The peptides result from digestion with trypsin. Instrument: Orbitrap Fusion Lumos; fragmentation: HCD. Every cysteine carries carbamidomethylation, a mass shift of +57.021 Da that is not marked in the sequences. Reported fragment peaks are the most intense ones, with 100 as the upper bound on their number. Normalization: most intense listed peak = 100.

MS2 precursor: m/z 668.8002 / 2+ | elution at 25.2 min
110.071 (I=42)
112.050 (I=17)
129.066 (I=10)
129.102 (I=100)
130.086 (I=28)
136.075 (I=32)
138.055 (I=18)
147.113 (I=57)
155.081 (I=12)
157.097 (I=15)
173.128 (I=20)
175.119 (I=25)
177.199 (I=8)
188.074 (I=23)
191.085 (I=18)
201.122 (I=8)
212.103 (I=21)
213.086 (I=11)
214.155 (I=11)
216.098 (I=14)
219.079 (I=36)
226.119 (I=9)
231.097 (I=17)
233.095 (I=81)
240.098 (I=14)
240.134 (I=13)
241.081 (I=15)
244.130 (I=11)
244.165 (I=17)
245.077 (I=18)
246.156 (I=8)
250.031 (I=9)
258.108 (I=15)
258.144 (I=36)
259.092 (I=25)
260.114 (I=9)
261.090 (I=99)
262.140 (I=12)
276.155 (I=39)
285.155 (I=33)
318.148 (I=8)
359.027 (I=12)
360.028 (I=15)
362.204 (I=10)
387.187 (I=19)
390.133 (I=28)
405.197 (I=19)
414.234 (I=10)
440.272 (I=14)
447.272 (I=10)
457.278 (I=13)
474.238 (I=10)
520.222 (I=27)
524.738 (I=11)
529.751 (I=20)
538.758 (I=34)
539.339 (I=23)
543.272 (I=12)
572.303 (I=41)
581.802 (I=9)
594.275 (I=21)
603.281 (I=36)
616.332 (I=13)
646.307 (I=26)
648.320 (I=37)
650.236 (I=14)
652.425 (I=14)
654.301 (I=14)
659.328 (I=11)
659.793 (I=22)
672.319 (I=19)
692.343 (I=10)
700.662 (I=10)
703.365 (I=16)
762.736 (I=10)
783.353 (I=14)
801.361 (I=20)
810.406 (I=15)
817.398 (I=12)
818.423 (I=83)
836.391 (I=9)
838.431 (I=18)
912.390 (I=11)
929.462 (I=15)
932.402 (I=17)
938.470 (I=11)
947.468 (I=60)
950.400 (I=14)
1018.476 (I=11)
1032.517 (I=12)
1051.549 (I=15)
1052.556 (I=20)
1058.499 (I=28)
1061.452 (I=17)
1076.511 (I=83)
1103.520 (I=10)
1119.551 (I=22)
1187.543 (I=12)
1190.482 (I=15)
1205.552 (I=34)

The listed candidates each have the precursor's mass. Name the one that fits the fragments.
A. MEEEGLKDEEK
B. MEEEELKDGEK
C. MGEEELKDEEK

A, namely MEEEGLKDEEK.

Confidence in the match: high, 99%
Identified fragments:
ion	m/z
y1-H2O	129.102
y1-NH3	130.086
y1	147.113
int. EE-CO	231.097
a2	233.095
int. EE-H2O	241.081
int. KD	244.130
int. DE	245.077
y2-H2O	258.144
int. EE	259.092
b2	261.090
y2	276.155
y3-H2O	387.187
b3	390.133
y3	405.197
int. GLKD	414.234
y8++	474.238
y4	520.222
y9-H2O++	529.751
y9++	538.758
y10-H2O++	594.275
y10++	603.281
y5	648.320
precursor-H2O++	659.793
y7	818.423
y8-H2O	929.462
b8	932.402
y8	947.468
y9-H2O	1058.499
b9	1061.452
y9	1076.511
y10-H2O	1187.543
b10	1190.482
y10	1205.552